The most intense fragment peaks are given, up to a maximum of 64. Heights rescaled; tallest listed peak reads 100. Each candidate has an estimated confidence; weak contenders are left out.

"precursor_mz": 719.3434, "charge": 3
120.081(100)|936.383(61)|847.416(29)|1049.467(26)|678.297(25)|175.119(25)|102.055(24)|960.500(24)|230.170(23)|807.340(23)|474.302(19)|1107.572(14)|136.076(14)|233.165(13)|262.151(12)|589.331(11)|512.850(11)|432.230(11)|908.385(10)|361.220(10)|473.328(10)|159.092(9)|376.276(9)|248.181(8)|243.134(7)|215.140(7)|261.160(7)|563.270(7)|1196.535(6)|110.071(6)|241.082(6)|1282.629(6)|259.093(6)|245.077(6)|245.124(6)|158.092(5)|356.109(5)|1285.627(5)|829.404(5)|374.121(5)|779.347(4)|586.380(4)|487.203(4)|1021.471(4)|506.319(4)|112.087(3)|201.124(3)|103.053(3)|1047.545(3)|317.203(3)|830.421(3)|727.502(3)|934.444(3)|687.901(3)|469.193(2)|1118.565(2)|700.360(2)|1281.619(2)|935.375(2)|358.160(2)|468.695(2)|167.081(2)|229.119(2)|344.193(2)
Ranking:
1) [+229.1629]-SDMDEELFLEEDIVSR 90%
Modifications: a TMT 6/10/11-plex tag on the N-terminus
Molecular formula: C89[13C]4H147N20[15N]O35S
Calculated monoisotopic mass: 2155.0194 Da
Error: -5.1 ppm
Explained intensity: 83%
Cleavages seen: 14 of 15
Organism: Canis lupus
Measured neutral mass: 2155.008 Da
Residues the ladder does not order: none
Labelled peaks:
102.055,imm E
112.087,imm R-NH3
120.081,imm F
158.092,y1-NH3
175.119,y1
201.124,int. DI-CO
215.140,int. EL-CO
229.119,int. DI
230.170,tag ion
233.165,int. LF-CO
241.082,int. EE-H2O
243.134,int. EL
245.077,int. DE
245.124,y2-NH3
259.093,int. EE
261.160,int. LF
262.151,y2
317.203,b1
344.193,y3-NH3
356.109,int. DEE-H2O
358.160,int. EDI
361.220,y3
374.121,int. DEE
432.230,b2
474.302,y4
487.203,int. DEEL
563.270,b3
589.331,y5
678.297,b4
700.360,y6-H2O
779.347,a5
807.340,b5
829.404,y7-H2O
847.416,y7
908.385,a6
936.383,b6
960.500,y8
1021.471,a7
1049.467,b7
1107.572,y9
1196.535,b8

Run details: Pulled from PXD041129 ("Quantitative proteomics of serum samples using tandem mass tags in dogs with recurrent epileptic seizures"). The sample was taken from Canis lupus. Serum proteomes of dogs were compared across four groups: healthy controls, idiopathic epilepsy with antiepileptic medication, idiopathic epilepsy without medication, and structural epilepsy. Samples were labeled with TMT six-plex and pooled with an internal standard. Sample details: material: serum. Protease for the digest: trypsin. Instrument = Q Exactive.